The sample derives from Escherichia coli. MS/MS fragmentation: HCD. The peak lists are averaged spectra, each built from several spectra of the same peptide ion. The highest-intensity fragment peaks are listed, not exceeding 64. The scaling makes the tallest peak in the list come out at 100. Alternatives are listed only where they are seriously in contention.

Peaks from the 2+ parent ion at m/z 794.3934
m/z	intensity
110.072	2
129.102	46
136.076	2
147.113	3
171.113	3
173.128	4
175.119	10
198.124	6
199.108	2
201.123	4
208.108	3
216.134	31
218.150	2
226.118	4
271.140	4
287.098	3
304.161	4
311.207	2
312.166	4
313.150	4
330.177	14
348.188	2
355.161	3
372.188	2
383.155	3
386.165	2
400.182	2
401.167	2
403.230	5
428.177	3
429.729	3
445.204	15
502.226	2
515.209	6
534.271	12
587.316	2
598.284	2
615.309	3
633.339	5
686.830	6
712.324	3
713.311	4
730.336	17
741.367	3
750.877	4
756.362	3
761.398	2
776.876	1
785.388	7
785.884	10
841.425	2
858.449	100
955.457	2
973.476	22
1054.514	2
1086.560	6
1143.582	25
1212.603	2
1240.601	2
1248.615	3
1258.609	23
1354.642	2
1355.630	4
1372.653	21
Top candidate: SKNN[+0.9840]GIDPQVMVER
How sure: confident
PTMs: deamidation on N4; Chemical formula: C65H110N20O24S; Source protein: Leucine--tRNA ligase (leuS, P07813); Protein positions: 623-636; Taxon: Escherichia coli; Residues the ladder does not order: none
Fragment assignments:
175.119 y1 +R
304.161 y2 +E
403.230 y3 +V
534.271 y4 +M
633.339 y5 +V
761.398 y6 +Q
858.449 y7 +P
429.729 y7++
973.476 y8 +D
1086.560 y9 +I
1143.582 y10 +G
1258.609 y11 +N[+0.9840]
1372.653 y12 +N
686.830 y12++
750.877 y13++ +K
216.134 b2 +SK
330.177 b3 +N
445.204 b4 +N[+0.9840]
502.226 b5 +G
615.309 b6 +I
730.336 b7 +D
1054.514 b10 +PQV
841.425 y7-NH3
1240.601 y11-H2O
1354.642 y12-H2O
1355.630 y12-NH3
198.124 b2-H2O
199.108 b2-NH3
312.166 b3-H2O
313.150 b3-NH3
428.177 b4-NH3
598.284 b6-NH3
712.324 b7-H2O
713.311 b7-NH3
587.316 a6
785.388 precursor-H2O++
785.884 precursor-NH3++
171.113 internal GI
226.118 internal PQ
287.098 internal NN[+0.9840]G
400.182 internal NN[+0.9840]GI
401.167 internal N[+0.9840]GID